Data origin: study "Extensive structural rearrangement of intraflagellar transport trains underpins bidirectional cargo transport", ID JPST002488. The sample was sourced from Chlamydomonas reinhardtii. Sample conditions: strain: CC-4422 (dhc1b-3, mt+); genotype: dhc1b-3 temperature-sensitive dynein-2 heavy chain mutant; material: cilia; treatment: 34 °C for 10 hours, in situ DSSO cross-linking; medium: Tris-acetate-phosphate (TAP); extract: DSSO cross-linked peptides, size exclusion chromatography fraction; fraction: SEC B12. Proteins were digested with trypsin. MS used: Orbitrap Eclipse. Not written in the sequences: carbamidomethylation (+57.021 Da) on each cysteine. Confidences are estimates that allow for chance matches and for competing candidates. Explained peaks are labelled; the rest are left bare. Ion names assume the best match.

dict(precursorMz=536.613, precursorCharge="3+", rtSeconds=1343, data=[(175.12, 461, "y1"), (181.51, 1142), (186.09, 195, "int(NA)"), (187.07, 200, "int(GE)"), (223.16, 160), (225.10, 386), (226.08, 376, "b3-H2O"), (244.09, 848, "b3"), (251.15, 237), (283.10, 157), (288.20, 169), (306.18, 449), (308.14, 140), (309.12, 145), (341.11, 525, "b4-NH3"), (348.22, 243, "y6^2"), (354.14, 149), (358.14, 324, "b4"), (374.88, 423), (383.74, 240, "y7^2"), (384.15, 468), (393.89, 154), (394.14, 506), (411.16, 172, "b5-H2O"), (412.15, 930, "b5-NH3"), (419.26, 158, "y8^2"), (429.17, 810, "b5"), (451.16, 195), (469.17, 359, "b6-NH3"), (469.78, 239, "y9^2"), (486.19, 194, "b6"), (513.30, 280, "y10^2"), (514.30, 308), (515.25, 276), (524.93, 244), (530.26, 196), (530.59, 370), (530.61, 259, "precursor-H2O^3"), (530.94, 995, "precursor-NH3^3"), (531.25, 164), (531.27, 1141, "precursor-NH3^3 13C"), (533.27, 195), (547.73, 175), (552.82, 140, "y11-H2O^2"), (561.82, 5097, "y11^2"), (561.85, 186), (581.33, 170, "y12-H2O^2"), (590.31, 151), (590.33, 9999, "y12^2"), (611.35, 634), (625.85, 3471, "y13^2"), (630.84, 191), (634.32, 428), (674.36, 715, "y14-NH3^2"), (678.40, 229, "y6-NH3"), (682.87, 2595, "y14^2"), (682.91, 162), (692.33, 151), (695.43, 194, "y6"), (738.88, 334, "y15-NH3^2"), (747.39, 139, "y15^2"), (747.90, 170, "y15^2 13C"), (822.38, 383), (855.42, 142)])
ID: GGENAGPSTAAPAPVRR, very high
Mods: none
Molecular formula: C66H110N24O23
Matched intensity: 78%
Neutral mass: 1606.817 Da
Order not shown by the fragments: P12-R16